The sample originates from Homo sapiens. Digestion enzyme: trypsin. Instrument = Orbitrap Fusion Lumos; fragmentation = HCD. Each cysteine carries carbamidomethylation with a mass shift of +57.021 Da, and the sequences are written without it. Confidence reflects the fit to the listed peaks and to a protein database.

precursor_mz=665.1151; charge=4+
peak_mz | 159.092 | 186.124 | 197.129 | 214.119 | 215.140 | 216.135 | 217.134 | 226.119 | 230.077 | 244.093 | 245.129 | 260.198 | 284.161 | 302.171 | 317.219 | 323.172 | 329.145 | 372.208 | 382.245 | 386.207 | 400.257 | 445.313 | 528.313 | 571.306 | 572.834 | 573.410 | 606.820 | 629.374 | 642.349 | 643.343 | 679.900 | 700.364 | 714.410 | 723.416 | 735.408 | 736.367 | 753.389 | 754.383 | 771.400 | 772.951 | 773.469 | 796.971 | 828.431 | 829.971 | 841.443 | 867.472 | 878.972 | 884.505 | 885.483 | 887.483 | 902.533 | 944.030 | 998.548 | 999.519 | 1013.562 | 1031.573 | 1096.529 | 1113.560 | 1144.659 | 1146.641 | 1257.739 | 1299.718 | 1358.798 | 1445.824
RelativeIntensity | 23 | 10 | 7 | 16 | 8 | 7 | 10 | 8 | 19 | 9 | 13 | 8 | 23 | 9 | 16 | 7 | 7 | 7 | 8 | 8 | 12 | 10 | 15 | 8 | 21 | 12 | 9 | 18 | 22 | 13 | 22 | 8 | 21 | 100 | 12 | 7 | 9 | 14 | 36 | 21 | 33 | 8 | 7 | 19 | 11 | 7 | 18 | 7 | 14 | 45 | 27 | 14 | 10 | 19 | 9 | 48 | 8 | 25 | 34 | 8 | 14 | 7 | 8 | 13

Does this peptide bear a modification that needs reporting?
The answer is no.

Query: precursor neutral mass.
Subtract 1.00728 from the m/z and multiply the result by 4: 2656.431 Da.

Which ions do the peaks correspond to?
- 260.20: y2
- 317.22: y3
- 445.31: y4
- 573.41: y5
- 902.53: y8
- 1031.57: y9
- 1144.66: y10
- 572.83: y10++
- 1257.74: y11
- 629.37: y11++
- 1358.80: y12
- 679.90: y12++
- 1445.82: y13
- 723.42: y13++
- 772.95: y14++
- 829.97: y15++
- 887.48: y16++
- 944.03: y17++
- 400.26: b4
- 528.31: b5
- 642.35: b6
- 771.40: b7
- 386.21: b7++
- 999.52: b9
- 1113.56: b10
- 606.82: b11++
- 1013.56: y9-H2O
- 714.41: y13-H2O++
- 878.97: y16-NH3++
- 382.25: b4-H2O
- 754.38: b7-NH3
- 867.47: b8-NH3
- 1096.53: b10-NH3
- 186.12: int. KG
- 197.13: int. TL-H2O
- 214.12: int. NV
- 215.14: int. TL
- 216.14: int. SK
- 230.08: int. DN
- 244.09: int. NE
- 284.16: int. STL-H2O
- 302.17: int. STL
- 329.15: int. DNV

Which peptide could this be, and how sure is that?
ASKLQNELDNVSTLLEEAEKKGIK
Probability: 0.99

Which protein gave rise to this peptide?
Myosin-10 (MYH10, P35580), residues 1282 to 1305.